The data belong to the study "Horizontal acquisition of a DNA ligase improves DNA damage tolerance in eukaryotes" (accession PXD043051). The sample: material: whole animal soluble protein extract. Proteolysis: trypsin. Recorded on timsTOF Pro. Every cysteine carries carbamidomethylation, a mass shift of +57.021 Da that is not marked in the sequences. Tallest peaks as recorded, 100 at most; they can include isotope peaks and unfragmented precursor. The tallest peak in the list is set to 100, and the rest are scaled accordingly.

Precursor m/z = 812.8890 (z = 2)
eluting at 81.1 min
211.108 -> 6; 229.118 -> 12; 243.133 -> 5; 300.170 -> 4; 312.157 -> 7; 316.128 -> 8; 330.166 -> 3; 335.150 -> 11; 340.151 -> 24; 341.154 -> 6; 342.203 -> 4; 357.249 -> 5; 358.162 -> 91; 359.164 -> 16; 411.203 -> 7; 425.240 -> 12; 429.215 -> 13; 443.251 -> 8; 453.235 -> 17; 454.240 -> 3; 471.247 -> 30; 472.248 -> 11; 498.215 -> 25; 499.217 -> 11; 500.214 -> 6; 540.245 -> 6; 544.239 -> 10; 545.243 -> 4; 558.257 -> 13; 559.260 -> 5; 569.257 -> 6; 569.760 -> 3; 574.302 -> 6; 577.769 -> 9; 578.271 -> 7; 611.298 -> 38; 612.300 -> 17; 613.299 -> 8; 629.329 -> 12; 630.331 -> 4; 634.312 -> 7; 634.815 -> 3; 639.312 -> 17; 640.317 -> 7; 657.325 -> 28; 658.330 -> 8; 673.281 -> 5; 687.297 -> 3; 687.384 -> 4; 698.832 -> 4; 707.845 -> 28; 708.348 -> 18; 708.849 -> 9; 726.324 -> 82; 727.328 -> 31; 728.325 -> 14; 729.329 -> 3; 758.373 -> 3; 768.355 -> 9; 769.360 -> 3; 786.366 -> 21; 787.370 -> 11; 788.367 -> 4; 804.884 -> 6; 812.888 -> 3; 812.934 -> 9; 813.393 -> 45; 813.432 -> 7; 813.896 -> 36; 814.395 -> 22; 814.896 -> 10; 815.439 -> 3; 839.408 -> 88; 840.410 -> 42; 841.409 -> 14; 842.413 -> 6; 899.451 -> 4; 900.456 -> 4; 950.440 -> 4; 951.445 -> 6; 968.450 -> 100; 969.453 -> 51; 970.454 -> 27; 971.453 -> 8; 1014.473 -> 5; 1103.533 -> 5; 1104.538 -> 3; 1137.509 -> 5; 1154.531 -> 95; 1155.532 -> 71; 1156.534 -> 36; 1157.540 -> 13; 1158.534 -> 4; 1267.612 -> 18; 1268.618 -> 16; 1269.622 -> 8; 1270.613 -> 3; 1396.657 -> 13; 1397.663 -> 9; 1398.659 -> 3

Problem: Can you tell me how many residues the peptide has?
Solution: Length: 12 residues.

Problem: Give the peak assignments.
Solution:
335.150 y2
498.215 y3
611.298 y4
726.324 y5
839.408 y6
968.450 y7
1154.531 y8
577.769 y8^2
1267.612 y9
634.312 y9^2
1396.657 y10
698.832 y10^2
229.118 b2
358.162 b3
471.247 b4
657.325 b5
786.366 b6
899.451 b7
1014.473 b8
411.203 y6-H2O^2
950.440 y7-H2O
1137.509 y8-NH3
569.257 y8-NH3^2
211.108 b2-H2O
340.151 b3-H2O
453.235 b4-H2O
639.312 b5-H2O
768.355 b6-H2O
330.166 a3
443.251 a4
629.329 a5
758.373 a6
812.888 prec^2
243.133 internal EI
300.170 internal IW
316.128 internal WE
342.203 internal VEI
429.215 internal EIW
544.239 internal WEID
558.257 internal EIWE
341.154 b3-H2O iso1
359.164 b3 iso1
454.240 b4-H2O iso1
472.248 b4 iso1
499.217 y3 iso1
545.243 internal WEID iso1
559.260 internal EIWE iso1
569.760 y8-NH3^2 iso1
578.271 y8^2 iso1
612.300 y4 iso1
613.299 y4 iso2
630.331 a5 iso1
634.815 y9^2 iso1
640.317 b5-H2O iso1
658.330 b5 iso1
727.328 y5 iso1
728.325 y5 iso2
729.329 y5 iso3
769.360 b6-H2O iso1
787.370 b6 iso1
788.367 b6 iso2
840.410 y6 iso1
841.409 y6 iso2
842.413 y6 iso3
900.456 b7 iso1
969.453 y7 iso1
970.454 y7 iso2
971.453 y7 iso3
1155.532 y8 iso1
1156.534 y8 iso2
1157.540 y8 iso3
1268.618 y9 iso1
1269.622 y9 iso2
1397.663 y10 iso1
1398.659 y10 iso2

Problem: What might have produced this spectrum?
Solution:
  EVEIWEIDLYCR	99%

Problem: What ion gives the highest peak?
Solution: The peak at m/z 968.450 comes from y7, that is, the last 7 residues (EIDLYCR), charge 1+.

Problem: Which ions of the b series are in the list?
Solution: b2, b3, b4, b5, b6, b7 and b8.